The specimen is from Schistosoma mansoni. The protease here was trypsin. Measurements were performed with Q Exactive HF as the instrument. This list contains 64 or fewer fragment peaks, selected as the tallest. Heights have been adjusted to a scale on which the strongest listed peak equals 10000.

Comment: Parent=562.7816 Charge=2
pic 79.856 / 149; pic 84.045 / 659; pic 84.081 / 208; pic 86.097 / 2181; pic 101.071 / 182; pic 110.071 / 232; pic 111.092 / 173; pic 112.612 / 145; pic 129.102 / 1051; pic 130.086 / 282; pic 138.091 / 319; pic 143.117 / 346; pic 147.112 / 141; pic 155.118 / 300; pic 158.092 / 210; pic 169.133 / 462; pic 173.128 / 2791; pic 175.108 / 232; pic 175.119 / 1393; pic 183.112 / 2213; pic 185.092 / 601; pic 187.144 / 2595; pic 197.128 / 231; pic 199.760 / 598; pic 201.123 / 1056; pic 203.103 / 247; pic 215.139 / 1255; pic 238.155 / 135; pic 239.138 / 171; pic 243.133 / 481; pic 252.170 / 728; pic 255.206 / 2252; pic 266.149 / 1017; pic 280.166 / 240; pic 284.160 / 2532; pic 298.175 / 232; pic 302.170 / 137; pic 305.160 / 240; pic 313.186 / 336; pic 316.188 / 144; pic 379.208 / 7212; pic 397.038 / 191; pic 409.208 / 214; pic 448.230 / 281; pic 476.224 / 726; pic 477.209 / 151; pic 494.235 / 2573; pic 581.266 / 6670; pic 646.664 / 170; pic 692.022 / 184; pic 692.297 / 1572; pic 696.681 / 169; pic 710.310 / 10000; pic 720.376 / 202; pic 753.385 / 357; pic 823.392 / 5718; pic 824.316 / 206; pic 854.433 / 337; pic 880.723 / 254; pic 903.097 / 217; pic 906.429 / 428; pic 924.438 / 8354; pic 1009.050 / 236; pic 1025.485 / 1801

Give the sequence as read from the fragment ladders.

From precursor m/z 562.7816 and charge 2+, the neutral mass comes to 1123.549 Da.

y fragments, read from the C-terminus, starting with one water and one proton (19.018):
y1 175.119: +156.101 = R
y3 379.208: +204.089 = a gap consistent with F + G
y4 494.235: +115.027 = tentatively D
y5 581.266: +87.031 = S
y6 710.310: +129.044 = E
y7 823.392: +113.082 = L/I
y8 924.438: +101.046 = T
y9 1025.485: +101.047 = T
Step from the last y ion to MH+: 99.07 = V

b series, read from the N-terminus, starting from a proton (1.007):
b2 201.123: +200.116 = a gap consistent with L/I + S, or T + V
b3 302.170: +101.047 = T

Reading, N- to C-terminus: VTTLES[115.027 Da][204.089 Da]R (unresolved stretches are given as masses). Leu and Ile weigh the same, so both are written L.

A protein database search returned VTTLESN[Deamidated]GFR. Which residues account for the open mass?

The gap of 115.027 is N[Deamidated], calculated 115.027.
The gap of 204.089 is GF, calculated 204.090.
The peptide's calculated mass is 1123.551 Da.

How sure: confident
Peak annotations: {"710.31": "y6", "924.44": "y8", "379.21": "y3", "581.27": "y5", "823.39": "y7", "173.13": "a2", "187.14": "TL-CO internal", "494.24": "y4", "284.16": "b3-H2O", "183.11": "b2-H2O", "86.10": "imm L/I", "1025.49": "y9", "692.30": "y6-H2O", "175.12": "y1", "215.14": "TL internal", "201.12": "b2", "476.22": "y4-H2O", "84.05": "imm E-H2O", "185.09": "TT-H2O internal", "243.13": "LE internal", "906.43": "y8-H2O", "203.10": "TT internal", "305.16": "y2-NH3", "175.11": "TT-CO internal", "298.18": "TTL-H2O internal", "197.13": "TL-H2O internal", "158.09": "y1-NH3", "477.21": "y4-NH3", "316.19": "TTL internal", "302.17": "b3"}